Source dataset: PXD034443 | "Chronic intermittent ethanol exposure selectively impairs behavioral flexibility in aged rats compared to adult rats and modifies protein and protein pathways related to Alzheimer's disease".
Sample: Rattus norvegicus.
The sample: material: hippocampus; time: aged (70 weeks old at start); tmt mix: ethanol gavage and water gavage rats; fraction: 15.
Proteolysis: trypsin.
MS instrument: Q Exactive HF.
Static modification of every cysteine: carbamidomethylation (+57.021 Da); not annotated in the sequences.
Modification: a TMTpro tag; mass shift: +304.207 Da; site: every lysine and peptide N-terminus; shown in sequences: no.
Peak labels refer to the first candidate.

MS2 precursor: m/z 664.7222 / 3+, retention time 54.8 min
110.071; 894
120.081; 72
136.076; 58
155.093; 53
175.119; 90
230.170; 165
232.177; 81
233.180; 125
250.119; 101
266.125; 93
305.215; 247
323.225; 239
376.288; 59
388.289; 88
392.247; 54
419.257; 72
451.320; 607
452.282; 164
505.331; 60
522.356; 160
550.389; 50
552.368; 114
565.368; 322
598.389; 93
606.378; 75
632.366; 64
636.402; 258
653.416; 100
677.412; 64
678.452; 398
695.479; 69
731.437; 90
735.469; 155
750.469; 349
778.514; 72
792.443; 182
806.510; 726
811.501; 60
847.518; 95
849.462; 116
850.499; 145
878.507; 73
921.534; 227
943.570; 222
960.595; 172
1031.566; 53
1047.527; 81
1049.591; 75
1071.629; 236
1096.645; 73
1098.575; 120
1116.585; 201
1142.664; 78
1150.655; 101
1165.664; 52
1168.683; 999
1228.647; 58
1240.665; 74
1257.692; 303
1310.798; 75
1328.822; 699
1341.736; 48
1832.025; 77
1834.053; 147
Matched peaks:
  110.071 imm(H)
  120.081 imm(F)
  266.125 int(QH)
  305.215 intact tag
  451.320 y1
  452.282 b1
  505.331 y2-17
  522.356 y2
  565.368 b2
  636.402 y3
  678.452 b3
  735.469 y4
  778.514 a4
  806.510 b4
  850.499 y5
  921.534 y6
  943.570 b5
  1049.591 y7
  1071.629 b6
  1142.664 b7
  1240.665 b8-17
  1257.692 b8
Suggested sequence: FLLQHQADVNAK (0.99)
Modifications: only the fixed ones
Calculated mass: 1991.1449 Da
Mass error: -0.1 ppm
Explained intensity: 49%
Cleavages seen: 11 of 11
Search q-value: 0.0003
Protein match: Ankyrin 1 (Ank1, A0A8I5ZJ94)
Location: 752-763
Residues whose order the peaks leave open: none